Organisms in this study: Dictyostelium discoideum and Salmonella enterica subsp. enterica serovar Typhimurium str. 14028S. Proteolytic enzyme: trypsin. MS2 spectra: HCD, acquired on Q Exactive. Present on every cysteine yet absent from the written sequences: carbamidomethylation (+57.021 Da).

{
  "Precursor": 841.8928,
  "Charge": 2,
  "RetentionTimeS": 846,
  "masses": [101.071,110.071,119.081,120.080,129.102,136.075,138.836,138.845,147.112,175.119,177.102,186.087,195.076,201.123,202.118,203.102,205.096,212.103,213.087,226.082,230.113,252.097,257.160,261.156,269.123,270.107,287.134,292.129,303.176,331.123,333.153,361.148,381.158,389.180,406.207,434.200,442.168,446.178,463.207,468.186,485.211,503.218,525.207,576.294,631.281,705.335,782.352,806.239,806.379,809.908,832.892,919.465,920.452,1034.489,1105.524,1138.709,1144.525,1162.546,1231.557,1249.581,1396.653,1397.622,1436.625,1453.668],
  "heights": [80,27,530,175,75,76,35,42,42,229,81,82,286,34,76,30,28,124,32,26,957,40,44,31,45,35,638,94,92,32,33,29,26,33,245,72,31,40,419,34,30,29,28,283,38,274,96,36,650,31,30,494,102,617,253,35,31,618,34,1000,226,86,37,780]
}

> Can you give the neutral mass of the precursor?
1681.771 Da, obtained as 2 × (m/z − 1.00728).

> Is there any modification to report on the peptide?
No, none to report.

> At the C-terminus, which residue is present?
Arginine, symbol R.

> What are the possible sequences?
TQGFSGADLTEICQR
Estimated confidence: 0.99

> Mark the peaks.
* 1249.581 = y11
* 230.113 = b2
* 1453.668 = y13
* 806.379 = y6
* 287.134 = b3
* 1162.546 = y10
* 1034.489 = y8
* 919.465 = y7
* 463.207 = y3
* 576.294 = y4
* 705.335 = y5
* 1105.524 = y9
* 406.207 = a4
* 175.119 = y1
* 1396.653 = y12
* 120.080 = F immonium
* 212.103 = b2-18
* 292.129 = GFS internal
* 303.176 = y2
* 186.087 = QG internal
* 177.102 = GF-28 internal
* 101.071 = Q immonium
* 202.118 = a2
* 434.200 = b4
* 269.123 = b3-18
* 446.178 = y3-17
* 631.281 = b7-18
* 270.107 = b3-17
* 333.153 = QGF internal
* 331.123 = SGAD internal
* 213.087 = b2-17
* 832.892 = precursor-18^2+
* 503.218 = b5-18
* 205.096 = GF internal

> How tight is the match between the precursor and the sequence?
-1.2 ppm, based on a calculated m/z of 841.8938.

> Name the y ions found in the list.
y1, y2, y3, y4, y5, y6, y7, y8, y9, y10, y11, y12 and y13.

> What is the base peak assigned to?
Identity of m/z 1249.581: y11 - the last 11 residues (SGADLTEICQR), charge 1+.

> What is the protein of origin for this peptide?
Cell division cycle protein 48 (cdcD, P90532, Dictyostelium discoideum), residues 677 to 691.